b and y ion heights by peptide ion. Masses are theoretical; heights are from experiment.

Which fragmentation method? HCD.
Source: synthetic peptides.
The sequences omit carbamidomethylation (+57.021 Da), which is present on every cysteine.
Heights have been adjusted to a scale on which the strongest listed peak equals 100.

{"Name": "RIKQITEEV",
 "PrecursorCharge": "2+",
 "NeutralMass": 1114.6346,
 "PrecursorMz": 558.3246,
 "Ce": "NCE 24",
 "peak_mz": [118.086, 247.129, 376.171, 398.287, 435.264, 477.219, 499.785, 526.346, 590.303, 639.430, 718.362, 740.478, 869.520, 998.563],
 "rel_int": [6, 13, 5, 10, 32, 9, 100, 7, 5, 23, 5, 19, 31, 9],
 "annotation": ["y1", "y2", "y3", "b3", "b7^2", "y4", "b8^2", "b4", "y5", "b5", "y6", "b6", "b7", "b8"]}

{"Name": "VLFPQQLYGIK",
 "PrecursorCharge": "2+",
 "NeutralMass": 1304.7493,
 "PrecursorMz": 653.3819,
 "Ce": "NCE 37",
 "peak_mz": [147.113, 213.160, 260.197, 473.771, 480.282, 593.366, 721.424, 849.483, 946.536, 1093.604],
 "rel_int": [96, 100, 17, 45, 22, 17, 19, 23, 51, 16],
 "annotation": ["y1", "b2", "y2", "y8^2", "y4", "y5", "y6", "y7", "y8", "y9"]}

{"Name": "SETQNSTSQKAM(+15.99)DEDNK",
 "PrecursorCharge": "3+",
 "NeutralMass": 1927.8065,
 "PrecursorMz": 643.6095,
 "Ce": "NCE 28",
 "peak_mz": [147.113, 217.082, 261.156, 318.130, 376.183, 446.188, 483.713, 505.225, 547.743, 560.231, 591.259, 620.252, 641.783, 685.299, 742.320, 767.288, 806.349, 834.836, 838.325, 856.873, 921.395, 966.420, 1181.510],
 "rel_int": [6, 57, 41, 8, 7, 4, 9, 11, 3, 5, 16, 10, 19, 29, 74, 5, 26, 3, 10, 100, 3, 5, 3],
 "annotation": ["y1", "b2", "y2", "b3", "y3", "b4", "y8^2", "y4", "y9^2", "b5", "y10^2", "y5", "y11^2", "y12^2", "y13^2", "y6", "y14^2", "b15^2", "y7", "y15^2", "y16^2", "y8", "y10"]}

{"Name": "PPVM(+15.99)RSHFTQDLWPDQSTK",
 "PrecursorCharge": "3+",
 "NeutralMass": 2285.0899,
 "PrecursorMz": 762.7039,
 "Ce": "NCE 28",
 "peak_mz": [147.113, 248.160, 335.193, 463.251, 484.742, 599.295, 656.809, 675.331, 713.351, 806.390, 861.410, 912.430, 1095.026],
 "rel_int": [23, 17, 18, 40, 11, 15, 66, 100, 47, 64, 34, 49, 42],
 "annotation": ["y1", "y2", "y3", "y4", "b8^2", "b10^2", "b11^2", "y6", "b12^2", "b13^2", "y7", "b15^2", "y18^2"]}

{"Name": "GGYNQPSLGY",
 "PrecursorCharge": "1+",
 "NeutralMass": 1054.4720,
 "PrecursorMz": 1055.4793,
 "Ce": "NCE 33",
 "peak_mz": [115.050, 182.081, 239.103, 278.114, 352.187, 392.156, 439.219, 520.215, 536.271, 617.268, 664.330, 704.300, 817.384, 874.405],
 "rel_int": [1, 10, 17, 34, 23, 34, 9, 22, 100, 4, 2, 3, 6, 1],
 "annotation": ["b2", "y1", "y2", "b3", "y3", "b4", "y4", "b5", "y5", "b6", "y6", "b7", "b8", "b9"]}

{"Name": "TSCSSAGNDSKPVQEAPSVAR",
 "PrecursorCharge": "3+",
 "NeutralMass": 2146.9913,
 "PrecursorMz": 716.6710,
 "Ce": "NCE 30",
 "peak_mz": [175.119, 189.087, 246.156, 265.158, 300.677, 345.224, 349.118, 429.227, 432.257, 436.150, 478.762, 523.182, 527.288, 529.309, 591.336, 594.219, 596.749, 600.346, 634.852, 651.240, 692.365, 729.389, 749.386, 765.283, 777.897, 810.352, 813.416, 856.932, 857.448, 880.310, 900.448, 956.516, 980.463, 1023.979, 1053.569, 1095.437, 1181.664, 1268.696, 1291.558, 1383.723],
 "rel_int": [9, 38, 6, 11, 2, 2, 13, 5, 5, 7, 1, 3, 32, 73, 15, 3, 1, 36, 35, 1, 15, 29, 15, 1, 87, 1, 63, 76, 90, 1, 83, 8, 31, 4, 100, 1, 3, 4, 1, 1],
 "annotation": ["y1", "b2", "y2", "y5^2", "y6^2", "y3", "b3", "y8^2", "y4", "b4", "y9^2", "b5", "y10^2", "y5", "y11^2", "b6", "b12^2", "y6", "y12^2", "b7", "y13^2", "y7", "y14^2", "b8", "y15^2", "b16^2", "y16^2", "y17^2", "y8", "b9", "y18^2", "y9", "y19^2", "y20^2", "y10", "b11", "y11", "y12", "b13", "y13"]}

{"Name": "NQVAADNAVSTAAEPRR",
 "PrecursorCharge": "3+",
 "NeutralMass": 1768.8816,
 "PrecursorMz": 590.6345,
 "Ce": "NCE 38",
 "peak_mz": [175.119, 214.640, 243.109, 342.177, 428.273, 444.238, 493.773, 586.313, 643.826, 679.345, 714.863, 764.397, 887.469],
 "rel_int": [65, 14, 77, 21, 26, 13, 9, 77, 31, 38, 100, 65, 21],
 "annotation": ["y1", "y3^2", "b2", "b3", "y3", "y8^2", "y9^2", "y11^2", "y12^2", "y13^2", "y14^2", "y15^2", "y8"]}

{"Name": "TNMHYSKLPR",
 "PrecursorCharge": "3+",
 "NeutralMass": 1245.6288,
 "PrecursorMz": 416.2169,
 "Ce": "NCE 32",
 "peak_mz": [136.589, 175.119, 193.132, 216.098, 257.179, 272.172, 300.695, 347.138, 382.227, 385.256, 450.756, 484.197, 488.239, 513.351, 516.276, 573.298, 600.383, 734.293, 763.446, 862.388, 900.505],
 "rel_int": [2, 36, 3, 22, 2, 100, 4, 1, 10, 46, 75, 4, 1, 21, 24, 23, 74, 2, 99, 1, 16],
 "annotation": ["y2^2", "y1", "y3^2", "b2", "y4^2", "y2", "y5^2", "b3", "y6^2", "y3", "y7^2", "b4", "b8^2", "y4", "y8^2", "y9^2", "y5", "b6", "y6", "b7", "y7"]}

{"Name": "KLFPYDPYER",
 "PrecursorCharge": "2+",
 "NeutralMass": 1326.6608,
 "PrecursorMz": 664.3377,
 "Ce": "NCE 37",
 "peak_mz": [175.119, 242.186, 304.162, 389.255, 467.225, 470.214, 486.307, 543.748, 564.278, 600.290, 649.371, 679.305, 764.398, 842.368, 939.421, 1024.514, 1086.489, 1199.573],
 "rel_int": [11, 3, 2, 6, 1, 5, 1, 1, 100, 1, 1, 4, 1, 5, 21, 1, 7, 3],
 "annotation": ["y1", "b2", "y2", "b3", "y3", "y7^2", "b4", "y8^2", "y4", "y9^2", "b5", "y5", "b6", "y6", "y7", "b8", "y8", "y9"]}

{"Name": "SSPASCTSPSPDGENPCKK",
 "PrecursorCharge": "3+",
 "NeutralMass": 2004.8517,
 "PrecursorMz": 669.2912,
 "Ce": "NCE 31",
 "peak_mz": [147.113, 175.071, 272.124, 343.161, 416.703, 522.743, 532.291, 566.259, 614.785, 646.334, 658.301, 708.825, 788.840, 832.356, 867.875, 916.401, 947.425, 1044.478, 1131.510, 1228.563, 1315.595],
 "rel_int": [10, 20, 8, 5, 16, 100, 25, 6, 55, 17, 30, 25, 32, 84, 33, 45, 22, 61, 19, 42, 6],
 "annotation": ["y1", "b2", "b3", "b4", "y7^2", "y9^2", "y4", "y10^2", "y11^2", "y5", "y12^2", "y13^2", "y14^2", "y15^2", "y16^2", "y17^2", "y8", "y9", "y10", "y11", "y12"]}

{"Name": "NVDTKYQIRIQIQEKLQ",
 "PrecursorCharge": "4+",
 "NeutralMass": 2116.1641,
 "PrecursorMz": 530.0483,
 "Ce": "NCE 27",
 "peak_mz": [147.076, 214.119, 260.160, 323.182, 329.146, 388.255, 481.751, 517.298, 563.333, 578.346, 597.016, 634.888, 635.358, 645.357, 668.381, 680.373, 698.917, 780.449, 844.496],
 "rel_int": [31, 11, 6, 1, 1, 2, 1, 13, 5, 4, 27, 6, 100, 7, 14, 2, 7, 17, 2],
 "annotation": ["y1", "b2", "y2", "y5^2", "b3", "y3", "b8^2", "y4", "y13^3", "y9^2", "y14^3", "y10^2", "y15^3", "y5", "y16^3", "b11^2", "y11^2", "y12^2", "y13^2"]}

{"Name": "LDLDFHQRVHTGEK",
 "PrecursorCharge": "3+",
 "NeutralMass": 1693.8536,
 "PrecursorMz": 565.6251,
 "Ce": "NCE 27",
 "peak_mz": [147.113, 229.118, 276.155, 333.177, 342.202, 413.730, 434.225, 457.229, 477.759, 513.262, 546.289, 562.796, 571.283, 619.823, 631.325, 670.352, 677.337, 710.360, 733.879, 741.357, 774.881, 791.392, 826.453, 869.415, 954.512, 1025.516, 1124.585],
 "rel_int": [5, 33, 1, 3, 2, 2, 5, 4, 8, 2, 13, 1, 3, 34, 2, 3, 48, 1, 98, 1, 10, 100, 1, 1, 2, 1, 1],
 "annotation": ["y1", "b2", "y2", "y3", "b3", "y7^2", "y4", "b4", "y8^2", "b8^2", "y9^2", "b9^2", "y5", "y10^2", "b10^2", "y6", "y11^2", "b12^2", "y12^2", "b6", "b13^2", "y13^2", "y7", "b7", "y8", "b8", "b9"]}

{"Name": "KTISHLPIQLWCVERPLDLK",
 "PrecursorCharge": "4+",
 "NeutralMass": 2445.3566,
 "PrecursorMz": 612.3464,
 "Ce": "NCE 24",
 "peak_mz": [147.113, 230.150, 260.197, 284.166, 340.708, 389.235, 439.232, 445.777, 476.927, 509.806, 565.305, 566.348, 567.325, 589.659, 621.342, 627.354, 658.345, 680.409, 702.051, 714.887, 729.730, 739.403, 739.745, 767.424, 773.428, 778.916, 835.458, 883.985, 890.546, 931.509, 940.527],
 "rel_int": [9, 1, 79, 10, 27, 6, 3, 16, 2, 16, 3, 14, 34, 100, 8, 12, 16, 43, 4, 19, 56, 4, 8, 4, 31, 31, 9, 61, 3, 3, 2],
 "annotation": ["y1", "b2", "y2", "b5^2", "b6^2", "b7^2", "y10^3", "b8^2", "y11^3", "b9^2", "y9^2", "b10^2", "b5", "y14^3", "b15^3", "y15^3", "y10^2", "b6", "y17^3", "y11^2", "b18^3", "b12^2", "y18^3", "b19^3", "y19^3", "y12^2", "y13^2", "y14^2", "b8", "b15^2", "y15^2"]}

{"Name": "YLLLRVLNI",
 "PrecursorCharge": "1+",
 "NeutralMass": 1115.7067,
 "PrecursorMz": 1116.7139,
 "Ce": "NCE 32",
 "peak_mz": [277.155, 390.239, 458.297, 503.323, 614.398, 659.424, 758.492, 871.576, 985.619],
 "rel_int": [79, 94, 15, 30, 22, 100, 21, 33, 69],
 "annotation": ["b2", "b3", "y4", "b4", "y5", "b5", "b6", "b7", "b8"]}